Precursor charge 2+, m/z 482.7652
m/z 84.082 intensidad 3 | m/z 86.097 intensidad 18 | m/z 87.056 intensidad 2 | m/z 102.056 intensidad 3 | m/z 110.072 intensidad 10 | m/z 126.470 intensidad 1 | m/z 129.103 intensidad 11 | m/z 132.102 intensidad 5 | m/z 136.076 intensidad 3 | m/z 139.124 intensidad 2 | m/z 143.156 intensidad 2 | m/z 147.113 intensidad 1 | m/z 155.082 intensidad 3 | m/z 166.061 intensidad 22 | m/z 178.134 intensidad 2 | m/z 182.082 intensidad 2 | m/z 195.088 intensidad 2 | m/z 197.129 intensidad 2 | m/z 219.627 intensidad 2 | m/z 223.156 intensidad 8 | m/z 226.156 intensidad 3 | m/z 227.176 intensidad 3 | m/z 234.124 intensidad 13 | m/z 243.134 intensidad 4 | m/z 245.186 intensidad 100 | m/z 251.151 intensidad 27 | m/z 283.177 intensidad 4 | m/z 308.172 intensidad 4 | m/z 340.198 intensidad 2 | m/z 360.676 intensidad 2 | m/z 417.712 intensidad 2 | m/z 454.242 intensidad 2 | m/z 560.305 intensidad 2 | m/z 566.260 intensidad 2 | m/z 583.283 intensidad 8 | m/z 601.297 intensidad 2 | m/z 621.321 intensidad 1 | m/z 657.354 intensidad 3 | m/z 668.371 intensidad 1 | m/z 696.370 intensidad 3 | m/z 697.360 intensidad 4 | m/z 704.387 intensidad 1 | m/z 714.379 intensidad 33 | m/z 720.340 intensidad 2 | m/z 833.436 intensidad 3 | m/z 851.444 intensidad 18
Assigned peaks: y1 at 132.102; y5 at 560.305; y6 at 657.354; y7 at 714.379; y8 at 851.444; b2 at 251.151; b3 at 308.172; b7 at 704.387; b8 at 833.436; y2-H2O at 243.134; y7-H2O at 696.370; y7-NH3 at 697.360; y8-NH3++ at 417.712; a2 at 223.156; GP internal at 155.082; HG internal at 195.088; PK internal at 226.156; GPK internal at 283.177; GPKG internal at 340.198; immonium K-NH3 at 84.082; immonium L/I at 86.097; immonium N at 87.056; immonium E at 102.056; immonium H at 110.072
Possible sequences:
1. IHGPKGNEI (confident, 99%)
Molecular formula: C42H69N13O13; Monoisotopic mass: 963.5138 Da; Matched intensity: 47%; Backbone bonds with an ion: 6 of 8

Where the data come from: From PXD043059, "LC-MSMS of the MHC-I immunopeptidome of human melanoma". The sample analysed here came from Homo sapiens. Conditions of this sample: extract: MHC class I immunoprecipitated peptides. Take into account that no protease digestion was applied to these peptides. The instrument used was orbitrap.